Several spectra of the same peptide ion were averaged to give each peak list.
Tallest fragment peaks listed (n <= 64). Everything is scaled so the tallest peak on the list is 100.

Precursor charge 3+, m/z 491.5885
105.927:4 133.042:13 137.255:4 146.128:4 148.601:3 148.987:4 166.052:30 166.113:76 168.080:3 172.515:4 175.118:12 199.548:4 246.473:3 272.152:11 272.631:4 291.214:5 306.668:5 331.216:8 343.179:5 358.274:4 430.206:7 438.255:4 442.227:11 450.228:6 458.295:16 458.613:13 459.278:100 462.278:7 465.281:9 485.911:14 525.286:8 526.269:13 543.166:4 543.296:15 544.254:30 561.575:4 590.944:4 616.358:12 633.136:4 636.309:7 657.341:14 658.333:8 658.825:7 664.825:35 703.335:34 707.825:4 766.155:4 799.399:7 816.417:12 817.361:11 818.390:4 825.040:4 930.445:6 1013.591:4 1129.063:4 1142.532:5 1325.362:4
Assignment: [iTRAQ4plex]-GNNNIC[Carbamidomethyl]IPDRR - 0.99
PTMs: an iTRAQ 4-plex tag on the N-terminus and carbamidomethylation on C6
Formula: C56[13C]3H101N22[15N]O19S
Theoretical neutral mass: 1471.7436 Da
Stretches of unproven order: P8-D9
Fragment ions: 133.042 [immonium C(cam)], 166.113 [y2++], 175.118 [y1], 272.152 [y4++], 331.216 [y2], 430.206 [b3], 485.911 [precursor-NH3+++], 525.286 [y4-H2O], 526.269 [y4-NH3], 543.296 [y4], 544.254 [b4], 636.309 [y10++], 657.341 [b5], 658.333 [b5 iso1], 799.399 [y6-NH3], 816.417 [y6], 817.361 [b6], 930.445 [b7], 1142.532 [b9]

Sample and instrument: The sample derives from Plasmodium falciparum. Note that fragmentation was by HCD.